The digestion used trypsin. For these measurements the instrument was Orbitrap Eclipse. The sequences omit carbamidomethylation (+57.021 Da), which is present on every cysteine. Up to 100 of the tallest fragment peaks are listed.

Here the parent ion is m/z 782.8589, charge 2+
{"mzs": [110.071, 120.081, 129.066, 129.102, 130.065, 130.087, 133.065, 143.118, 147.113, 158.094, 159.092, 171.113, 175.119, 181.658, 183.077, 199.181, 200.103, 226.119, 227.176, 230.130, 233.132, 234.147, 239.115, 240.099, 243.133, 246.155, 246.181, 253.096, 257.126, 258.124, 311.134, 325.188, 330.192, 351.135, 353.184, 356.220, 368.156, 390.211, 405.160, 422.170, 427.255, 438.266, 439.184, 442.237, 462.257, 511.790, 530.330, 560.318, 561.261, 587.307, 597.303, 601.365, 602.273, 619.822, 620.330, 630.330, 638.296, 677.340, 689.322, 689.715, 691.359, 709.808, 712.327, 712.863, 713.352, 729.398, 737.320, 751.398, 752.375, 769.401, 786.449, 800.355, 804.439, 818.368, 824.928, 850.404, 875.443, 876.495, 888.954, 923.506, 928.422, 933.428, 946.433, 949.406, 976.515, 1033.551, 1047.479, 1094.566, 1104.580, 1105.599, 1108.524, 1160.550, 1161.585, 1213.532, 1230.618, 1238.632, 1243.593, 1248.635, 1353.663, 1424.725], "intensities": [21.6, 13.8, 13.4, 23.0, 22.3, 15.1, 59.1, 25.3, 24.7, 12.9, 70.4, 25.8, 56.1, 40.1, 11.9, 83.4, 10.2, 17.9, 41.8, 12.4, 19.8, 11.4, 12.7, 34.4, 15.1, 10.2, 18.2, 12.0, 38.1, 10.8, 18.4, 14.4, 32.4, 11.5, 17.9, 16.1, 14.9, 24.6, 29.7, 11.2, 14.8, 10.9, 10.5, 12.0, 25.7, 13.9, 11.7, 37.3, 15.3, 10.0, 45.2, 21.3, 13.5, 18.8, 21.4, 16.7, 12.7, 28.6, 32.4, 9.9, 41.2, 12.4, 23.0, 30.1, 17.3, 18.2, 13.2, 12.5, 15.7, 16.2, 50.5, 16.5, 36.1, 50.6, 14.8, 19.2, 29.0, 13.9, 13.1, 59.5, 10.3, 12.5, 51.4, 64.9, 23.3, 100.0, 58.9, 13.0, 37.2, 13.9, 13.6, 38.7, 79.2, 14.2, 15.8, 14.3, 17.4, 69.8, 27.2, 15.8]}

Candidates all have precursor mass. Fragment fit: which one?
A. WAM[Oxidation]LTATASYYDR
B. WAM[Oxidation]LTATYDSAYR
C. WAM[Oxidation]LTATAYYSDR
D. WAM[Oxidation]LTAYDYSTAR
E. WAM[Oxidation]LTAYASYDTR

Option D, WAM[Oxidation]LTAYDYSTAR.

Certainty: 99%
Annotated peaks: 175.119 (y1 +R), 246.155 (y2 +A), 597.303 (y5 +YST), 712.327 (y6 +D), 946.433 (y8 +AY), 1047.479 (y9 +T), 1160.550 (y10 +L), 258.124 (b2 +WA), 405.160 (b3 +M[Oxidation]), 158.094 (y1-NH3), 928.422 (y8-H2O), 1243.593 (y11-CH4SO), 230.130 (a2), 159.092 (Imm-W)
Probable co-eluting peptide: GIM[Oxidation]SGAGTALMGIGSAR/2 at m/z 783.39, with 171.113 (b2), 390.211 (y4), 560.318 (y6), 691.359 (y7), 804.439 (y8), 1033.551 (y11), 1104.580 (y12), 1248.635 (y14)